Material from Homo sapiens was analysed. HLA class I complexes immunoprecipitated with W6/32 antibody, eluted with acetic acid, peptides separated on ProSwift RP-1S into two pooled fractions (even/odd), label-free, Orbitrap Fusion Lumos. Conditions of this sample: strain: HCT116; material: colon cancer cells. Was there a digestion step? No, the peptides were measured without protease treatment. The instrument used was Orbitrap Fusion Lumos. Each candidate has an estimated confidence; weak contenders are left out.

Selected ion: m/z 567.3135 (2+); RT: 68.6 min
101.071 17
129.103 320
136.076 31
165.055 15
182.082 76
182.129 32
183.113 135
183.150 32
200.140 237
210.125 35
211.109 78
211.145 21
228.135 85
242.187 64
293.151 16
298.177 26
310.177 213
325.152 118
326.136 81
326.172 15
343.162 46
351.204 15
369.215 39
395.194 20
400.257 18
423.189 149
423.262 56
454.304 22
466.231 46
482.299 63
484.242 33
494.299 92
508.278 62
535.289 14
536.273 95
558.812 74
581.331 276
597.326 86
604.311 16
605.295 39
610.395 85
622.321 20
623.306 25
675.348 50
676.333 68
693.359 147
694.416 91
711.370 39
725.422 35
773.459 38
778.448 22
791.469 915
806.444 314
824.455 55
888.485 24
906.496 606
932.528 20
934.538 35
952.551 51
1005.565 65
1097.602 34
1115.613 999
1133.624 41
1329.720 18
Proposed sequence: QVDPLSALKY - 0.99
Modifications: none
Calculated monoisotopic mass: 1132.6128 Da
Mass error: -0.3 ppm
Cleavages seen: 9 of 9
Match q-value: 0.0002
Organism: Homo sapiens
Neutral mass: 1132.612 Da
What each peak is:
- 101.071: a1
- 136.076: imm. Y
- 182.082: y1
- 183.150: int. PL-CO
- 200.140: a2
- 210.125: b2-H2O
- 211.109: b2-NH3
- 211.145: int. PL
- 228.135: b2
- 242.187: int. LK
- 293.151: y2-NH3
- 298.177: int. PLS
- 310.177: y2
- 325.152: b3-H2O
- 326.136: b3-NH3
- 326.172: int. DPL
- 343.162: b3
- 369.215: int. PLSA
- 400.257: int. SALK
- 423.189: b4-NH3
- 423.262: y3
- 482.299: int. PLSAL
- 494.299: y4
- 535.289: b5-H2O
- 536.273: b5-NH3
- 581.331: y5
- 610.395: int. PLSALK
- 622.321: b6-H2O
- 623.306: b6-NH3
- 693.359: b7-H2O
- 694.416: y6
- 711.370: b7
- 773.459: y7-H2O
- 791.469: y7
- 806.444: b8-H2O
- 824.455: b8
- 888.485: y8-H2O
- 906.496: y8
- 934.538: b9-H2O
- 952.551: b9
- 1005.565: y9
- 1133.624: p